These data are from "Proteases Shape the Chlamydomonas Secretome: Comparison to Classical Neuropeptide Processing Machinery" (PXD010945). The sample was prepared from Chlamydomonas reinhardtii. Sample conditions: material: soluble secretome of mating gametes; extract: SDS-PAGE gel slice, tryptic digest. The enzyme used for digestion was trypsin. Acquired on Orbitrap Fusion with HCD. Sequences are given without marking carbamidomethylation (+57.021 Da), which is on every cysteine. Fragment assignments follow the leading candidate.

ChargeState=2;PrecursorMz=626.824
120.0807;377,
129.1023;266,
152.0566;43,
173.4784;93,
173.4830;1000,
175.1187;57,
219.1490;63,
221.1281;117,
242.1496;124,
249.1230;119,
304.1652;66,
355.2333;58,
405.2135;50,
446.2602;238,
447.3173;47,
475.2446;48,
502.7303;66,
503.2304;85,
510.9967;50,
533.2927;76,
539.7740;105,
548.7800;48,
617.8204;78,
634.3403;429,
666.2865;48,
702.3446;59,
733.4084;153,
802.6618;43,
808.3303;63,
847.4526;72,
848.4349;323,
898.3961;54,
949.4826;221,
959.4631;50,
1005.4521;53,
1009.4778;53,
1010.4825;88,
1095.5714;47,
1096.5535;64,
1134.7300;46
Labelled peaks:
y4	446.26
y5 +S	533.29
y6 +T	634.34
y7 +V	733.41
y8 +N(+0.98)	848.43
y9 +T	949.48
y9++	475.24
y10 +F	1096.55
y10++	548.78
b3 +GVF	304.17
b4 +T	405.21
y10-H2O++	539.77
b7-H2O	702.34
a2	129.10
prec-H2O++	617.82
int. FT-CO	221.13
int. FT	249.12
Imm-F	120.08
Interpretation: GVFTN(+0.98)VTSPTTK [very high, 99%]
Calculated mass: 1251.6347 Da
Share of listed intensity explained: 55%
Cleavages seen: 7 of 11
Observed mass: 1251.633 Da
Residues the ladder does not order: G1-V2, P9-K12